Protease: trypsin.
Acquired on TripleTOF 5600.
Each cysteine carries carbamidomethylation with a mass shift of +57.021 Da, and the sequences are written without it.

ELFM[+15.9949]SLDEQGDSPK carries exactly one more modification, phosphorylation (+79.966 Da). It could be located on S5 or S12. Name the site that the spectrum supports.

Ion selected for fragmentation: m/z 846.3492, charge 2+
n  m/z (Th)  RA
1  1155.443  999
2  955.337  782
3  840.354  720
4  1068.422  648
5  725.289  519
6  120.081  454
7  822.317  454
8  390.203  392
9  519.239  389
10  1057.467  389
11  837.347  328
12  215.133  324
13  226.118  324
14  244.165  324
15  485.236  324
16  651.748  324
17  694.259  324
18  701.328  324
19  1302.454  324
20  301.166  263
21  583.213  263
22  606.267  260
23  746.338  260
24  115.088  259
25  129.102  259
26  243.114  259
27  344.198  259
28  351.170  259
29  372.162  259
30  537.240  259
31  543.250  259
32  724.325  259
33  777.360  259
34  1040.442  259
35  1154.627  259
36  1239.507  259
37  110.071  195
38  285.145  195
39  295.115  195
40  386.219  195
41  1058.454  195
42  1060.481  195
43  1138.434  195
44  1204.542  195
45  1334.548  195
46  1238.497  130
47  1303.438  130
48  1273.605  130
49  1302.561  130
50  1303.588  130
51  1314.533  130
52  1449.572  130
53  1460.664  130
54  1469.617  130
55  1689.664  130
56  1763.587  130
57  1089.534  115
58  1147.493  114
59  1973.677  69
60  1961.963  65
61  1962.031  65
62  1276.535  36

It is on S12, making the peptide ELFM[+15.9949]SLDEQGDS[+79.9663]PK. Modification at S12 explains y5 at 583.213, y8 at 955.337 and y9 at 1068.422; modification at S5 does not.

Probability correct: 0.99
Peak assignments:
| m/z | ion |
|---|---|
| 120.081 | imm. F |
| 129.102 | y1-H2O |
| 244.165 | y2 |
| 390.203 | b3 |
| 485.236 | y5-H3PO4 |
| 537.240 | b4 |
| 583.213 | y5 |
| 606.267 | b5-H2O |
| 651.748 | y11^2 |
| 725.289 | y12^2 |
| 822.317 | y7-H2O |
| 837.347 | precursor-H2O^2 |
| 955.337 | y8 |
| 1057.467 | y10-H3PO4 |
| 1068.422 | y9 |
| 1138.434 | y10-NH3 |
| 1155.443 | y10 |
| 1238.497 | y11-CH4SO |
| 1449.572 | y12 |